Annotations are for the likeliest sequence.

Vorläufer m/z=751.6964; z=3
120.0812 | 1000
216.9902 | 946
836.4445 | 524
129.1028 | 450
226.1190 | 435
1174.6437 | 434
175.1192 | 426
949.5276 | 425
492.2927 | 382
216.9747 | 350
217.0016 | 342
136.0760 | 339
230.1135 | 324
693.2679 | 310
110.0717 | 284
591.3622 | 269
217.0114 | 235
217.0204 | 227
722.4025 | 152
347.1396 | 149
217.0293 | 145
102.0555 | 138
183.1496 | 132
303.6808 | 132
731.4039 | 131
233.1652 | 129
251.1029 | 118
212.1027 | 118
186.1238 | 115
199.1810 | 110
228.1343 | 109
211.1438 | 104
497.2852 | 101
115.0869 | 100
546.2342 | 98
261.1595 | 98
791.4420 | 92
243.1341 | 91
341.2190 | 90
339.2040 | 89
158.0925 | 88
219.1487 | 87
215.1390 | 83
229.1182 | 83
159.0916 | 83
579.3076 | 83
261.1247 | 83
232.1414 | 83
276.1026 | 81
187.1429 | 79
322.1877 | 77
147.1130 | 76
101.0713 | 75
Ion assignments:
y(1): 175.1192
y(2): 322.1877
y(4): 492.2927
y(5): 591.3622
y(6): 722.4025
y(7): 836.4445
y(8): 949.5276
y(10): 1174.6437
b(2): 276.1026
b(3): 347.1396
b(5): 546.2342
b(6): 693.2679
y(1)-NH3: 158.0925
y(10)-NH3++: 579.3076
b(2)-CH4SO: 212.1027
internal PQL: 339.2040
imm(Q): 101.0713
imm(E): 102.0555
imm(F): 120.0812
Possible identities: {"M(+15.99)QAQAM(+15.99)LEGSPQLNMVGLFR": "99%"}
Mods: oxidation on M1 and oxidation on M6; Formula: C95H157N27O30S3; Monoisotopic mass: 2252.0752 Da; Intensity explained: 44%; Cleavages seen: 12 of 19; Precursor neutral mass: 2252.067 Da; Order taken from the database: M1-Q2, Q4-A5, L7-S10, P11-Q12, G17-L18

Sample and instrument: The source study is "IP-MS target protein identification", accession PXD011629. The proteins were cleaved with trypsin. Precursor fragmentation: HCD.